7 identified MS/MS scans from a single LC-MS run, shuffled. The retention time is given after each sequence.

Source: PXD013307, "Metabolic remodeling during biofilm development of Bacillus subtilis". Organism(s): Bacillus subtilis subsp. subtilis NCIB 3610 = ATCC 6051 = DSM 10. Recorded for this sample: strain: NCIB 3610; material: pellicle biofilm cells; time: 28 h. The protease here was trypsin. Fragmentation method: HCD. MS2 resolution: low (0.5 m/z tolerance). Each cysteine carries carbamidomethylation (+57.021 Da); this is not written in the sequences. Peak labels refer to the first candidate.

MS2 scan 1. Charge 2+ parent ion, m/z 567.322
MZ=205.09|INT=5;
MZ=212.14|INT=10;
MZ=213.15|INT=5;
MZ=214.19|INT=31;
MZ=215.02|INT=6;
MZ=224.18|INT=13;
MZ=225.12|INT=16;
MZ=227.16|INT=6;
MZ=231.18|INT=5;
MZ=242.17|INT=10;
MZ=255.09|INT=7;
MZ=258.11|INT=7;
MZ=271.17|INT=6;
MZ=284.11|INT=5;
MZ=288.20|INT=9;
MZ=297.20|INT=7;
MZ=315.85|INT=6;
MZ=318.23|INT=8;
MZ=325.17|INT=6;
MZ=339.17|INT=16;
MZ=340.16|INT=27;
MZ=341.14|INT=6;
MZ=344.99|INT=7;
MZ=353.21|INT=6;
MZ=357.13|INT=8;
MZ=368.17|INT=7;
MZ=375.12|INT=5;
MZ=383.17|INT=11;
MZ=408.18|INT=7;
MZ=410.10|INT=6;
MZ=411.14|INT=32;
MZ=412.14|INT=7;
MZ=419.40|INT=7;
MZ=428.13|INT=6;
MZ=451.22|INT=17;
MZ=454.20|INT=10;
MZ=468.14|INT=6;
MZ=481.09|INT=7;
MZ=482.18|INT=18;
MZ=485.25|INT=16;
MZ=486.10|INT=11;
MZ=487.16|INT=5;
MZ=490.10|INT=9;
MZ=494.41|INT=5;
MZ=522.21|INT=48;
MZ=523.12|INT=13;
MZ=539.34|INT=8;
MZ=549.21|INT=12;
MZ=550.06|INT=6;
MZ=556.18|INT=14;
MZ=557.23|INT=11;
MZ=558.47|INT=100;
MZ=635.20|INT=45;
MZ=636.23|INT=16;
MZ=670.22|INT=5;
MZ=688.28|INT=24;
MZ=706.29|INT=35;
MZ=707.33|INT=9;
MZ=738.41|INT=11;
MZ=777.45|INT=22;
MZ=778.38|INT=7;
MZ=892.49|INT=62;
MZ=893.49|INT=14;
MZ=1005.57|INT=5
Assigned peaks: y2 at 288.20, y3 at 451.22, y4 at 522.21, y5 at 635.20, y5 2+ at 318.23, y6 at 706.29, y7 at 777.45, y8 at 892.49, y9 at 1005.57, b2 at 242.17, b3 at 357.13, b4 at 428.13, y2-NH3 at 271.17, b2-H2O at 224.18, b2-NH3 at 225.12, b3-H2O at 339.17, b3-NH3 at 340.16, b4-H2O at 410.10, b4-NH3 at 411.14, b5-H2O at 481.09, b5-NH3 at 482.18, a2 at 214.19, precursor-H2O 2+ at 558.47, b4-NH3 13C at 412.14, y4 13C at 523.12, y5 13C at 636.23, y6 13C at 707.33, y7 13C at 778.38, y8 13C at 893.49
Proposed peptide: QLDAAIAYIR
Est. probability: 99%
Lower-ranked matches: none
Elution time: 40.9 minutes

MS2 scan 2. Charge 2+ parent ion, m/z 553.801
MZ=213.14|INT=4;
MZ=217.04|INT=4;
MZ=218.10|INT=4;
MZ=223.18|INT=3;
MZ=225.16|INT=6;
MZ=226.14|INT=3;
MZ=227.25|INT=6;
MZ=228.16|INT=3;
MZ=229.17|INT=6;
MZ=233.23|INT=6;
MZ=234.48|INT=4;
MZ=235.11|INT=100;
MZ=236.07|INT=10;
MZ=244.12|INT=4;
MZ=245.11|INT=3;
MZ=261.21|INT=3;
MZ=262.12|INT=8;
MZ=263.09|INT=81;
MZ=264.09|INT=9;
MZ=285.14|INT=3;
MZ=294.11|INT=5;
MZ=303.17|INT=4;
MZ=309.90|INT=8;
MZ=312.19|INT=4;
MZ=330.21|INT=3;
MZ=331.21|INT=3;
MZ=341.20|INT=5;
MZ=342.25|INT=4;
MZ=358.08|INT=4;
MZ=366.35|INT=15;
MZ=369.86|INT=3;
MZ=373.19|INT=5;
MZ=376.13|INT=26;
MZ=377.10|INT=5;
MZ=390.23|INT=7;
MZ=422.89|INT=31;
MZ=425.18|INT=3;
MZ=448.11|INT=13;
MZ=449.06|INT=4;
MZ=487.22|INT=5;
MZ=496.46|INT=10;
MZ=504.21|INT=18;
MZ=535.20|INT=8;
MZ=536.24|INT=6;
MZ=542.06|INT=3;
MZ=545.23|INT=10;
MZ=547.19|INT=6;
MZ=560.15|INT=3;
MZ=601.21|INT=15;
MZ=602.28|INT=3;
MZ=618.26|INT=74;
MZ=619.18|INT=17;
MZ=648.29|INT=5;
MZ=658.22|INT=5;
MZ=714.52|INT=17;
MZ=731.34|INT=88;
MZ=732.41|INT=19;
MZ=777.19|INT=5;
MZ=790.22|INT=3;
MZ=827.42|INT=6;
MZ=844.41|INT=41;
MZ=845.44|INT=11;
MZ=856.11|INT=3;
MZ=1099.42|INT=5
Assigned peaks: y2 at 303.17, y3 at 390.23, y4 at 504.21, y5 at 618.26, y5 2+ at 309.90, y6 at 731.34, y6 2+ at 366.35, y7 at 844.41, y7 2+ at 422.89, y8 2+ at 496.46, b2 at 263.09, b3 at 376.13, y2-H2O at 285.14, y3-NH3 at 373.19, y5-NH3 at 601.21, y7-NH3 at 827.42, b3-H2O at 358.08, a2 at 235.11, b3 13C at 377.10, y5-NH3 13C at 602.28, y5 13C at 619.18, y6 13C at 732.41, y7 13C at 845.44
Proposed peptide: DFLLNNSKR
Est. probability: 99%
Lower-ranked matches: none
Elution time: 28.6 minutes

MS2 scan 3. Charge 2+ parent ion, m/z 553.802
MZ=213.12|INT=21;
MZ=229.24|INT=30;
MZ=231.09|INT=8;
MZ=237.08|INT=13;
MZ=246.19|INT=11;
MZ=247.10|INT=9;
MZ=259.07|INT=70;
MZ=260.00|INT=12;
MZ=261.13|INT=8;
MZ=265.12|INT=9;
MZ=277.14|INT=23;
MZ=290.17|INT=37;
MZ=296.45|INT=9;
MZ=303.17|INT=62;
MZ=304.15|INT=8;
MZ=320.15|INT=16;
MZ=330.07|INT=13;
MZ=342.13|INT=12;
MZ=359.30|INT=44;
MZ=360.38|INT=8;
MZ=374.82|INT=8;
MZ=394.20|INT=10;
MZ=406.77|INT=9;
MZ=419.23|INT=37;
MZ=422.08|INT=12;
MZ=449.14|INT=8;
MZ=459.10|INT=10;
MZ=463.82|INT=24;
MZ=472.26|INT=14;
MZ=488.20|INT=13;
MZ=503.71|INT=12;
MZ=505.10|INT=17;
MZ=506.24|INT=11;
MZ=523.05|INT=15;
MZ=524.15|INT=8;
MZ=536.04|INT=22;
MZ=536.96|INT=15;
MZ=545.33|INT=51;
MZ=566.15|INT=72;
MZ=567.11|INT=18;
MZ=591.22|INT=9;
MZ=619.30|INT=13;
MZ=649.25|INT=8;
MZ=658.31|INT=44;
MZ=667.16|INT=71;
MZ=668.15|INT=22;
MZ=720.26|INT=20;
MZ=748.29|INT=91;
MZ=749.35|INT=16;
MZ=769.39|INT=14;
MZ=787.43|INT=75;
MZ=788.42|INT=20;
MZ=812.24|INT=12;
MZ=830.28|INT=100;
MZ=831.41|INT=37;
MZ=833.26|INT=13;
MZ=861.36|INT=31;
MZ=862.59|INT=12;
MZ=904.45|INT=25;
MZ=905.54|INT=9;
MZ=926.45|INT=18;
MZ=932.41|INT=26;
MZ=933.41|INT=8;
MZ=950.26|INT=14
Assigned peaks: y2 at 246.19, y3 at 359.30, y6 at 658.31, y7 at 787.43, y7 2+ at 394.20, y8 2+ at 472.26, b2 at 320.15, b3 at 449.14, b5 at 619.30, b6 at 748.29, b6 2+ at 374.82, b7 at 861.36, b8 at 932.41, y3-NH3 at 342.13, y7-H2O at 769.39, y8-NH3 at 926.45, b2-NH3 at 303.17, a8 at 904.45, y4 or b4-H2O at 488.20, y3 13C at 360.38, b6 13C at 749.35, y7 13C at 788.42, b8 13C at 933.41
Proposed peptide: YREGLEIAR
Est. probability: 99%
Lower-ranked matches: none
Elution time: 24.8 minutes

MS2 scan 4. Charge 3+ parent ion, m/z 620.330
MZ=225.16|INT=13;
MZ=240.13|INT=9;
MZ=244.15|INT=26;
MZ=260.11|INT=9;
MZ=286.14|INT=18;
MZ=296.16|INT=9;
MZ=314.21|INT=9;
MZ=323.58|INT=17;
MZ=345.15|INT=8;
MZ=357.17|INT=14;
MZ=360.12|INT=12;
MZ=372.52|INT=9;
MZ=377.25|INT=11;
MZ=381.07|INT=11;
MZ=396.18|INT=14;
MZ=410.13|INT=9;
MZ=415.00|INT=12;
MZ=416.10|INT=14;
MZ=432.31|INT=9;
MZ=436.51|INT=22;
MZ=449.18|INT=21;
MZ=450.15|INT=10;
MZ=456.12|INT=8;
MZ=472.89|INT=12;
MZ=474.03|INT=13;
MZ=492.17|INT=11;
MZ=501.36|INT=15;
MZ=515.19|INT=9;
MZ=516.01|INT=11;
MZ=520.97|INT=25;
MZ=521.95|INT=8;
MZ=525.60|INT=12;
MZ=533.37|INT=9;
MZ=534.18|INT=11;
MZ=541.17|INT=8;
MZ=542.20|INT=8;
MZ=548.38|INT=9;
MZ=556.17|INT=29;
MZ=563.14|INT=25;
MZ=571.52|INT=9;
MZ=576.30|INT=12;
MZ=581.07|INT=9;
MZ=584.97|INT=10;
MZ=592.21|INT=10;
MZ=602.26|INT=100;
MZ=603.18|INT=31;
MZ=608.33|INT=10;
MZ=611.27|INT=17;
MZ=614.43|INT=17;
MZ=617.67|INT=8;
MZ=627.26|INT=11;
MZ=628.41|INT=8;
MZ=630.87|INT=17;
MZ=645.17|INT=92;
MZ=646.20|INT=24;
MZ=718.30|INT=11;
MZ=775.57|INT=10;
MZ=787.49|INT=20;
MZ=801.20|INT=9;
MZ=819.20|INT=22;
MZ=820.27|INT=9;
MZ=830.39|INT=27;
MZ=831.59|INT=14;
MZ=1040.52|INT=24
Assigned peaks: y4 at 449.18, y5 at 548.38, y6 at 645.17, y8 at 830.39, y10 at 1040.52, y10 2+ at 520.97, y15 2+ at 787.49, b3 at 286.14, b4 at 357.17, b6 at 581.07, b7 at 718.30, b8 at 819.20, b8 2+ at 410.13, b10 2+ at 515.19, y6-H2O at 627.26, b6-H2O or y16 3+ at 563.14, precursor-H2O 3+ at 614.43, y6 13C at 646.20, b8 13C at 820.27
Proposed peptide: GDIASHHTPIGKPVSNTK
Est. probability: 99%
Lower-ranked matches: none
Elution time: 19.6 minutes

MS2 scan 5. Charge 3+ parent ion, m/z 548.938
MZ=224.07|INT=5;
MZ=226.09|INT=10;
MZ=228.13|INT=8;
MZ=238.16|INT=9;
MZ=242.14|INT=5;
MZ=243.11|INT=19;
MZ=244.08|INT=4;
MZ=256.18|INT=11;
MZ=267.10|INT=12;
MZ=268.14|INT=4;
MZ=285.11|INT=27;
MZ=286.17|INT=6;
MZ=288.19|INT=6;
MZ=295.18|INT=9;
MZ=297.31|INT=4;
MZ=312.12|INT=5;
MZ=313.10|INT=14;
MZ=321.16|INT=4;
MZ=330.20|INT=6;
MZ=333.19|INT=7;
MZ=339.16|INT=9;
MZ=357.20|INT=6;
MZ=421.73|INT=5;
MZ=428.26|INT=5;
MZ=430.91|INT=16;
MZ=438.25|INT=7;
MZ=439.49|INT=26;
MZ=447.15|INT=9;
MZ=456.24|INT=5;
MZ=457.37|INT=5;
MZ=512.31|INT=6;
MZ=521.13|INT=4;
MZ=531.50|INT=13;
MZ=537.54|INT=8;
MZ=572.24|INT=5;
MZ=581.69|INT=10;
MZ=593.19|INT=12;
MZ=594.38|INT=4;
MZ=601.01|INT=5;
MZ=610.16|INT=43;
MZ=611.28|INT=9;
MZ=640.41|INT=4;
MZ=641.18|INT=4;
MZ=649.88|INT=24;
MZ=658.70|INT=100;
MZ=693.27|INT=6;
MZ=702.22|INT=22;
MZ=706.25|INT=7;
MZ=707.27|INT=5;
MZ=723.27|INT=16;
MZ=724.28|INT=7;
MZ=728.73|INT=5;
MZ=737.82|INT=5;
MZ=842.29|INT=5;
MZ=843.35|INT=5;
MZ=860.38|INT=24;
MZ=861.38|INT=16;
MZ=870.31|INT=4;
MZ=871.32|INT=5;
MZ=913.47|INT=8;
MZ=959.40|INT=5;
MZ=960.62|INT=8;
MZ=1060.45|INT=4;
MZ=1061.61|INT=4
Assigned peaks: y3 at 333.19, y4 at 447.15, y4 2+ at 224.07, y5 at 610.16, y6 at 723.27, y7 at 860.38, y7 2+ at 430.91, y8 at 959.40, y9 at 1060.45, y10 2+ at 581.69, y12 2+ at 658.70, y12 3+ at 439.49, y13 2+ at 702.22, b3 at 243.11, b4 at 330.20, y5-NH3 at 593.19, y6-NH3 at 706.25, b3-NH3 at 226.09, b4-H2O at 312.12, b4-NH3 at 313.10, y5-NH3 13C at 594.38, y5 13C at 611.28, y6 13C at 724.28, y7 13C at 861.38
Proposed peptide: GNASPGTTVHIYNGEK
Est. probability: 99%
Lower-ranked matches: none
Elution time: 24.4 minutes

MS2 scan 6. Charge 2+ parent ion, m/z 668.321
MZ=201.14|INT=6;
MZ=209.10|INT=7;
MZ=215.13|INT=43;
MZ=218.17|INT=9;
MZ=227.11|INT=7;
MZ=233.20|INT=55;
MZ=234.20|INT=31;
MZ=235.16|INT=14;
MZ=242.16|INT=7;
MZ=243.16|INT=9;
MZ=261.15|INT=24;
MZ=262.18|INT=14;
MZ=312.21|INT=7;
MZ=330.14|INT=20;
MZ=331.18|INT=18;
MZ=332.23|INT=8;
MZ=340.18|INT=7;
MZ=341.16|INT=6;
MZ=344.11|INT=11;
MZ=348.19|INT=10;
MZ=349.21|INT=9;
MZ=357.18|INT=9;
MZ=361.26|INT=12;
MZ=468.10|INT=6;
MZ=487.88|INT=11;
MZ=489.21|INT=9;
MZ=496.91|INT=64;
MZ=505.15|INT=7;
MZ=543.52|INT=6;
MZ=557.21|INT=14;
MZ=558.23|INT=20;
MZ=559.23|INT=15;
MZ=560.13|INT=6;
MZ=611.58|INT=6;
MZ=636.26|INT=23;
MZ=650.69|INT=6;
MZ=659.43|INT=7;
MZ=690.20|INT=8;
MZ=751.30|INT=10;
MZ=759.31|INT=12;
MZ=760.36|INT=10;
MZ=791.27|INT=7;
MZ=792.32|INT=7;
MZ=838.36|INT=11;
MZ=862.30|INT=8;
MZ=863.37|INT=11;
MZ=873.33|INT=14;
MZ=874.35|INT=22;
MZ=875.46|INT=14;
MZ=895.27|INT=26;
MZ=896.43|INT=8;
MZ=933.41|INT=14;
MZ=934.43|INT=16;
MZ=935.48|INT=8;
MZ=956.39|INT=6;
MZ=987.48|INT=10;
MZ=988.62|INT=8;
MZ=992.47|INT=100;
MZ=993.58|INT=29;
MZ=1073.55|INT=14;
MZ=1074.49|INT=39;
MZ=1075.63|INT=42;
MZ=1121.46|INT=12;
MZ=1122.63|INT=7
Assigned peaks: y2 at 361.26, y3 at 489.21, y4 at 636.26, y5 at 751.30, y6 at 838.36, y7 at 895.27, y8 at 992.47, y8 2+ at 496.91, y9 at 1121.46, b2 at 215.13, b3 at 344.11, precursor-H2O 2+ at 659.43, y7 13C at 896.43, y8 13C at 993.58, y9 13C at 1122.63
Proposed peptide: TLEPGSDFQWR
Est. probability: 99%
Lower-ranked matches: none
Elution time: 39.5 minutes

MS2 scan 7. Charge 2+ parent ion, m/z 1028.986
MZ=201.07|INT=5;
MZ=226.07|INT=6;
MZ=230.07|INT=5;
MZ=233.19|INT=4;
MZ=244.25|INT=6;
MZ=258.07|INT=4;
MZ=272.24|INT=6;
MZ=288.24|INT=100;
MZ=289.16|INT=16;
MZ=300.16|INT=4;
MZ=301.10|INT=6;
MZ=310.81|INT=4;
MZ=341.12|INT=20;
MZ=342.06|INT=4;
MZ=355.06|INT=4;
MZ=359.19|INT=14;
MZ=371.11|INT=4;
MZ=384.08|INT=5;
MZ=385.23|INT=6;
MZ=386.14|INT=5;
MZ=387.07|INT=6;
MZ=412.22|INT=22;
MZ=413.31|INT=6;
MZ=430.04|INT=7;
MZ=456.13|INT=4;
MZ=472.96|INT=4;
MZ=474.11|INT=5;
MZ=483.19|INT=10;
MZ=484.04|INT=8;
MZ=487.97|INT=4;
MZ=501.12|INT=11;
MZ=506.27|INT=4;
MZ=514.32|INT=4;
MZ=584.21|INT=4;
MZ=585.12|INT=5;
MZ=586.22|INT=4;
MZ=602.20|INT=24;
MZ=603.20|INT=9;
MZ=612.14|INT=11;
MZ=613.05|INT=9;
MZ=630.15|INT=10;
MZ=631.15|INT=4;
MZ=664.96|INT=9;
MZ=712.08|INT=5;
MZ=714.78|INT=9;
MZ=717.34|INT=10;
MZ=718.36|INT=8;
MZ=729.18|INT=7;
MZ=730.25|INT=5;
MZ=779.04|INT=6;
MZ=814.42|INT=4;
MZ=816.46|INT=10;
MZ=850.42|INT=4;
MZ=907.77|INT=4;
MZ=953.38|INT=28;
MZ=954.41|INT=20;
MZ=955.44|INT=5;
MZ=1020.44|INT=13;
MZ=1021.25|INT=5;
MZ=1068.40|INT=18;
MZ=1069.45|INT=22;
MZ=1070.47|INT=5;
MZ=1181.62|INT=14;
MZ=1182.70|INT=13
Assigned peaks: y2 at 288.24, y4 at 474.11, y6 at 717.34, y7 at 816.46, y8 at 953.38, y9 at 1068.40, y10 at 1181.62, y11 2+ at 664.96, y12 2+ at 714.78, y13 2+ at 779.04, y14 2+ at 814.42, b3 at 359.19, b4 at 430.04, b5 at 501.12, b6 at 630.15, b7 at 729.18, y3-H2O at 385.23, y4-H2O at 456.13, y5-H2O at 584.21, b2-H2O at 226.07, b3-H2O at 341.12, b4-H2O at 412.22, b5-H2O at 483.19, b6-H2O at 612.14, y5 or a6 at 602.20, b4-H2O 13C at 413.31, b6 13C at 631.15, y8 13C at 954.41
Proposed peptide: ENDAAEVFIDHVDQADIR
Est. probability: 99%
Lower-ranked matches: none
Elution time: 45.7 minutes